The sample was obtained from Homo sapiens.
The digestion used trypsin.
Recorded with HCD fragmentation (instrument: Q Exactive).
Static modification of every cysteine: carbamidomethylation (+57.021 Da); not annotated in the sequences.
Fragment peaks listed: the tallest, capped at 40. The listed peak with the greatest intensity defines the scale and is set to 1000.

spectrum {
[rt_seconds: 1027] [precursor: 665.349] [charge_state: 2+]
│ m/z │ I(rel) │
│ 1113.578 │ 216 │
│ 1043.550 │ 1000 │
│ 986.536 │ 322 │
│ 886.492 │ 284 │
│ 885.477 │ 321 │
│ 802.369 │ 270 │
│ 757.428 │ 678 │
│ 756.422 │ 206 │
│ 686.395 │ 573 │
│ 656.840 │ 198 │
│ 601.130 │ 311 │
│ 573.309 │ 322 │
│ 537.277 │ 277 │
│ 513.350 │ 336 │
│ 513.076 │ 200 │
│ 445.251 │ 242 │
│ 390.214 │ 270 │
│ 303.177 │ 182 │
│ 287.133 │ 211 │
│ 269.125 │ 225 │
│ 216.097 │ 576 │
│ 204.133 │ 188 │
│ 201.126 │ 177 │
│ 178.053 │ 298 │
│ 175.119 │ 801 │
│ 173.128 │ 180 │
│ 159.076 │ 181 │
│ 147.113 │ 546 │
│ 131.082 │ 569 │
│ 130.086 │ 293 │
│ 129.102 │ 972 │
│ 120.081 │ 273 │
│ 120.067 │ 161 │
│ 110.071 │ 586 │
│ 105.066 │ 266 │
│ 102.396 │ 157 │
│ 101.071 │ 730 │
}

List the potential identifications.
SAQGTQALQAAQR - 0.99

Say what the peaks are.
y1 = 175.119, y2 = 303.177, y4 = 445.251, y5 = 573.309, y6 = 686.395, y7 = 757.428, y9 = 986.536, y10 = 1043.550, b2 = 159.076, b3 = 287.133, b3-H2O = 269.125, a2 = 131.082, imm Q = 101.071

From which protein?
Serine protease 56 (PRSS56, P0CW18), residues 35 to 47.

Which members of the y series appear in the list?
y1, y2, y4, y5, y6, y7, y9 and y10.

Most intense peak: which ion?
The peak at m/z 1043.550 is the ion y10, which here means the last 10 residues (GTQALQAAQR), charge 1+.

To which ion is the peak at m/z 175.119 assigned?
Peak at m/z 175.119, assigned y1: the last residue (R), charge 1+.